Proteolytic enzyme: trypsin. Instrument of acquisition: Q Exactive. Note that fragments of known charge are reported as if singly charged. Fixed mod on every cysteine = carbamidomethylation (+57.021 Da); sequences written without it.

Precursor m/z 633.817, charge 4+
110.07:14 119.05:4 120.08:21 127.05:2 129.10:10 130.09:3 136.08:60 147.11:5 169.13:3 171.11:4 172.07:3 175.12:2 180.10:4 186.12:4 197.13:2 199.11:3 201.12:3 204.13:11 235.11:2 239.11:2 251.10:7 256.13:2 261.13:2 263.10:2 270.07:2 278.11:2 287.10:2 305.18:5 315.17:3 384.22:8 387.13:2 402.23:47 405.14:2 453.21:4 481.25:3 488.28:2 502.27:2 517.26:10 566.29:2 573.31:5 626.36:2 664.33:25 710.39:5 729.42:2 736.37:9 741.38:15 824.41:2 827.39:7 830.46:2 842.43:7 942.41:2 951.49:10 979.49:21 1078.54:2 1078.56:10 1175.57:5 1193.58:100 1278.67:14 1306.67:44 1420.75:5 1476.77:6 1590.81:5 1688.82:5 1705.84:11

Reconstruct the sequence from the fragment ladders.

For precursor m/z 633.817 and charge 4+: neutral mass 2531.239 Da.

Series: y; read from: C-terminus; start: water plus a proton (19.018):
y1 147.11: +128.09 = K
y2 204.13: +57.02 = G
y3 305.18: +101.05 = T
y4 402.23: +97.05 = P
y5 517.26: +115.03 = D
y6 664.33: +147.07 = F
y7 827.39: +163.06 = Y
y8 942.41: +115.02 = D
Step from the last y ion to MH+: 1589.84 = an unresolved gap

The b-ion series, read from the N-terminus, with a start of 1.007 (one proton):
b ion 626.36: +625.35 = an unresolved gap
b ion 741.38: +115.02 = D
b ion 842.43: +101.05 = T
b ion 979.49: +137.06 = H
b ion 1078.56: +99.07 = V
b ion 1193.58: +115.02 = D
b ion 1306.67: +113.09 = L/I
b ion 1476.77: +170.10 = perhaps A + V, or G + L/I (order unknown)
b ion 1590.81: +114.04 = N
b ion 1705.84: +115.03 = D

Together the steps give {625.35}DTHVDL{170.10}NDYFDPTGK, with each open stretch written as its mass. L stands for leucine or isoleucine, which have the same mass.

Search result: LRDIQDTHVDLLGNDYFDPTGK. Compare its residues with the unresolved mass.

Gap 625.35 -> LRDIQ (625.355)
Gap 170.10 -> LG (170.106)
Peptide mass: 2531.229 Da (calculated).

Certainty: secure
Fragment annotation: 147.11 = y1 | 204.13 = y2 | 305.18 = y3 | 402.23 = y4 | 517.26 = y5 | 664.33 = y6 | 827.39 = y7 | 942.41 = y8 | 626.36 = b5 | 741.38 = b6 | 842.43 = b7 | 979.49 = b8 | 1078.56 = b9 | 1193.58 = b10 | 1306.67 = b11 | 710.39 = b12++ | 1476.77 = b13 | 1590.81 = b14 | 1705.84 = b15 | 129.10 = y1-H2O | 130.09 = y1-NH3 | 186.12 = y2-H2O | 384.22 = y4-H2O | 481.25 = b8-H2O++ | 1175.57 = b10-H2O | 1688.82 = b15-NH3 | 951.49 = a8 | 1278.67 = a11 | 171.11 = int(LG) | 172.07 = int(GN) | 199.11 = int(PT) | 235.11 = int(FD-CO) | 239.11 = int(TH) | 256.13 = int(PTG) | 263.10 = int(FD) | 287.10 = int(GND) | 453.21 = int(DTHV) | 110.07 = imm(H) | 120.08 = imm(F) | 136.08 = imm(Y)